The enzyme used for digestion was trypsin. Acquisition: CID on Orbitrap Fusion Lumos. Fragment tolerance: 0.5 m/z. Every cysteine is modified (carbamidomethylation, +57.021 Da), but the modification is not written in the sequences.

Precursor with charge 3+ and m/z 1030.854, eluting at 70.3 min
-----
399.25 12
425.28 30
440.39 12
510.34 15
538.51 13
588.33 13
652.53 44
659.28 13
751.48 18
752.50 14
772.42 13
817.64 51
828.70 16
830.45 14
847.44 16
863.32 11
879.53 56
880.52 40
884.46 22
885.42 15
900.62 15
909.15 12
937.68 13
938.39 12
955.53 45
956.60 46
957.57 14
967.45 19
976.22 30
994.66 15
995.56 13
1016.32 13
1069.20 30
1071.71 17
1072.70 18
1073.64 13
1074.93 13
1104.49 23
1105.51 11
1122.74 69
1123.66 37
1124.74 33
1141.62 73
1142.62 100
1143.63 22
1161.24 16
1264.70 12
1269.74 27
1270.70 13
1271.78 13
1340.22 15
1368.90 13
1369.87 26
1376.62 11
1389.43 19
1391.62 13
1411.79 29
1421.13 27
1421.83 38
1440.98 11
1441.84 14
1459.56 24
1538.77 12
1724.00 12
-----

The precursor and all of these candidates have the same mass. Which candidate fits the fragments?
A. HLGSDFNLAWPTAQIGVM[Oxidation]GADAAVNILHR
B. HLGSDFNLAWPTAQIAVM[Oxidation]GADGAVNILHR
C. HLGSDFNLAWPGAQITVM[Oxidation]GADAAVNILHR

Answer: B
Tally of matched b and y ions: 11 for A, 17 for B and 11 for C.

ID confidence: good
Fragment matches: 1141.62 (b10) | 1122.74 (y11) | 879.53 (y8) | 817.64 (b15-H2O 2+) | 955.53 (b9) | 652.53 (y5) | 880.52 (y8 isotope) | 1123.66 (y11 isotope) | 425.28 (y3) | 1411.79 (y27-H2O 2+) | 1269.74 (y12) | 1421.13 (y27 2+) | 884.46 (b8) | 751.48 (y6) | 994.66 (y9) | 885.42 (b8 isotope) | 510.34 (b5) | 1368.90 (y13) | 538.51 (y4) | 1270.70 (y12 isotope) | 440.39 (y8 2+) | 1538.77 (b14)